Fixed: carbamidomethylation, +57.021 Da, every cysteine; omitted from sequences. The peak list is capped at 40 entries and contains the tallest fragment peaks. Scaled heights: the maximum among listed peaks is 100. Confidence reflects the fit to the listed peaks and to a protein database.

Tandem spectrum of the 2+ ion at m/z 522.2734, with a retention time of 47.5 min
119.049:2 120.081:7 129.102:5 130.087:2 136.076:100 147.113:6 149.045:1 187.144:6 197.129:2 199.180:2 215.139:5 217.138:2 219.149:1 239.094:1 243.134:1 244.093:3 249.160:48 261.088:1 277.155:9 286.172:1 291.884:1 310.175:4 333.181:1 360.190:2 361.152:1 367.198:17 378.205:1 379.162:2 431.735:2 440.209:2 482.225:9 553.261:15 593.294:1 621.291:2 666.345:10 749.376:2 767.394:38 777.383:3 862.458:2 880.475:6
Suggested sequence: YLTLADGYK
Certainty: very high
Modifications: none
Molecular formula: C49H74N10O15
Precursor error: -1.2 ppm
Intensity explained: 89%
Backbone bonds with an ion: 8 of 8
Precursor neutral mass: 1042.532 Da
Peak annotations:
119.049 2 unassigned
120.081 7 unassigned
129.102 5 y1-H2O
130.087 2 y1-NH3
136.076 100 imm Y
147.113 6 y1
149.045 1 unassigned
187.144 6 int LT-CO
197.129 2 int LT-H2O
199.180 2 unassigned
215.139 5 int LT
217.138 2 unassigned
219.149 1 unassigned
239.094 1 unassigned
243.134 1 unassigned
244.093 3 int ADG
249.160 48 a2
261.088 1 unassigned
277.155 9 b2
286.172 1 unassigned
291.884 1 unassigned
310.175 4 y2
333.181 1 unassigned
360.190 2 b3-H2O
361.152 1 unassigned
367.198 17 y3
378.205 1 b3
379.162 2 unassigned
431.735 2 y8-H2O²⁺
440.209 2 unassigned
482.225 9 y4
553.261 15 y5
593.294 1 unassigned
621.291 2 unassigned
666.345 10 y6
749.376 2 y7-H2O
767.394 38 y7
777.383 3 unassigned
862.458 2 unassigned
880.475 6 y8

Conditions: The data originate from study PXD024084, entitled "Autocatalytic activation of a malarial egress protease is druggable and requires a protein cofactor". The sample analysed here came from Plasmodium falciparum 3D7. Recorded for this sample: material: schizonts (in human erythrocytes); extract: anti-HA immunoprecipitate, SDS-PAGE gel band; fraction: gel band F. Proteins were proteolysed with trypsin. Instrument: Orbitrap Fusion Lumos, HCD.